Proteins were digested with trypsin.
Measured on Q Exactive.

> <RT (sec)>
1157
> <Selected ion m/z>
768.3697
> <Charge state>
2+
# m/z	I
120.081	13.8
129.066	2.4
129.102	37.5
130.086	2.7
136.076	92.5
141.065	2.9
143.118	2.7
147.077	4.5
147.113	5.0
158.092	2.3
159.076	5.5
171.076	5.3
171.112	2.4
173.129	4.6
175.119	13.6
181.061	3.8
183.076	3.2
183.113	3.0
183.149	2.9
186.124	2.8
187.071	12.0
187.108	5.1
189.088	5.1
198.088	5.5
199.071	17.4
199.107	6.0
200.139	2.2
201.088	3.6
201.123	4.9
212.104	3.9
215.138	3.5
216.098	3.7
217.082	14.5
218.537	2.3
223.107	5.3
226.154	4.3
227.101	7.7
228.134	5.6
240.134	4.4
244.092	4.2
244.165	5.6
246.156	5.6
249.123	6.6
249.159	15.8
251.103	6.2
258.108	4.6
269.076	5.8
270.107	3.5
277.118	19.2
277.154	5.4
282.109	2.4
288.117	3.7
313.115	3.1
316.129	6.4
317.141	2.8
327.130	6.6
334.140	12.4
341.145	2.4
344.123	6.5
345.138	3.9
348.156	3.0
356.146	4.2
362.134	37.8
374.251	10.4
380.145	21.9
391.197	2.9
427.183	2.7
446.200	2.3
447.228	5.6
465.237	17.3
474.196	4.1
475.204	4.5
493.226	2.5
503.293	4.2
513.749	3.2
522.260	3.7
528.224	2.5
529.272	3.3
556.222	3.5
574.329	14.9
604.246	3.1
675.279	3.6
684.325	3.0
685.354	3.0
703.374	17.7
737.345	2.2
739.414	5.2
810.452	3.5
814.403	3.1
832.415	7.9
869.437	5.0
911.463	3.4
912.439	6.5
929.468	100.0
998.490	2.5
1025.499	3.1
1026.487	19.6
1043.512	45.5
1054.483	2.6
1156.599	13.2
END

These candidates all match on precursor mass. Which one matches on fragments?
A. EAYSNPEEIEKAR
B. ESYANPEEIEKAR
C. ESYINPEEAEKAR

Result: C, ESYINPEEAEKAR. b and y ions matched to peaks: 5 for A, 7 for B and 15 for C.

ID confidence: confident, 99%
Annotation:
- 929.468: y8
- 136.076: imm. Y
- 1043.512: y9
- 362.134: b3-H2O
- 380.145: b3
- 1026.487: y9-NH3
- 703.374: y6
- 199.071: b2-H2O
- 465.237: y8++
- 249.159: int(YI-CO)
- 574.329: y5
- 217.082: b2
- 175.119: y1
- 1156.599: y10
- 374.251: y3
- 832.415: y7
- 227.101: int(PE)
- 912.439: y8-NH3
- 251.103: int(SY)
- 199.107: int(PE-CO)
- 246.156: y2
- 228.134: int(IN)
- 277.154: int(YI)
- 223.107: int(SY-CO)
- 189.088: a2
- 503.293: y4
- 356.146: int(PEE)
- 212.104: int(NP)
- 522.260: y9++
- 201.088: int(EA)
- 556.222: int(PEEAE)
- 911.463: y8-H2O
- 513.749: y9-NH3++
- 183.076: int(EA-H2O)
- 814.403: y7-H2O
- 1025.499: y9-H2O
- 684.325: int(PEEAEK)
- 391.197: int(YIN)
- 427.183: int(PEEA)
- 493.226: b4
- 341.145: int(NPE)
- 158.092: y1-NH3
- 200.139: int(KA)